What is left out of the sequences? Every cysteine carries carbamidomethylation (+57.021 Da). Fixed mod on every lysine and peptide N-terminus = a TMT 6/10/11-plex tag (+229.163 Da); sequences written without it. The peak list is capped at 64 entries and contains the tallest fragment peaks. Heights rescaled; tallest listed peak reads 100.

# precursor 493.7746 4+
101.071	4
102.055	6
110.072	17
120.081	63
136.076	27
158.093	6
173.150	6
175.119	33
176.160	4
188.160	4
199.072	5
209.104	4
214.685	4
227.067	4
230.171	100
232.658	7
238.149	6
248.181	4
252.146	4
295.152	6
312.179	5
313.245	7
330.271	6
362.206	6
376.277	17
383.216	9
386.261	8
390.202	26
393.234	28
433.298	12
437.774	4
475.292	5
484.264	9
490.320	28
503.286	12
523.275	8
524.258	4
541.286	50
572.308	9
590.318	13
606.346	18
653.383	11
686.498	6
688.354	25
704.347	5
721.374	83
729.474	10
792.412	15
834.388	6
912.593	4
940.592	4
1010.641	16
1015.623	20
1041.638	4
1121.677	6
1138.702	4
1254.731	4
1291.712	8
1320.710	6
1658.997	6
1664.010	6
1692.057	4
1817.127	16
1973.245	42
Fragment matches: 376.28 = y1 | 433.30 = y2 | 490.32 = y3 | 653.38 = y4 | 1010.64 = y5 | 1138.70 = y6 | 390.20 = b1 | 503.29 = b2 | 590.32 = b3 | 834.39 = b5 | 1121.68 = y6-NH3 | 572.31 = b3-H2O | 362.21 = a1 | 475.29 = a2 | 101.07 = Imm-Q | 102.06 = Imm-E | 136.08 = Imm-Y | 230.17 = intact tag
Likeliest peptide: CISEDQKYGGK 0.99
Modified residues: only the fixed ones | Theoretical neutral mass: 1971.0704 Da | Mass error: -0.6 ppm | Share of listed intensity explained: 34% | Cleavages seen: 9 of 10 | Protein: Cell growth-regulating nucleolar protein (LYAR, Q9NX58) | Location: 51-61 | Protein's organism: Homo sapiens | Residues whose order the peaks leave open: E4-D5

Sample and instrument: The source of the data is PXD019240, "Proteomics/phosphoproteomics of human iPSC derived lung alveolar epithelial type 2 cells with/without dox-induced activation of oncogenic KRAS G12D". Species: Homo sapiens. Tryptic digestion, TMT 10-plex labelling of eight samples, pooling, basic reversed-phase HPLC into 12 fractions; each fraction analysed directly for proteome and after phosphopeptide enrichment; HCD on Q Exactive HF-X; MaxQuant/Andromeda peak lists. Sample details: strain: iPSC line with NKX2-1 GFP and SFTPC tdTomato reporters; material: iPSC-derived alveolar epithelial type 2 cells; genotype: doxycycline-inducible KRAS G12D in AAVS1; extract: whole proteome; tmt mix: doxycycline vs vehicle. Digest: trypsin. Instrument of acquisition: Q Exactive HF-X. Note that fragments of known charge are reported as if singly charged.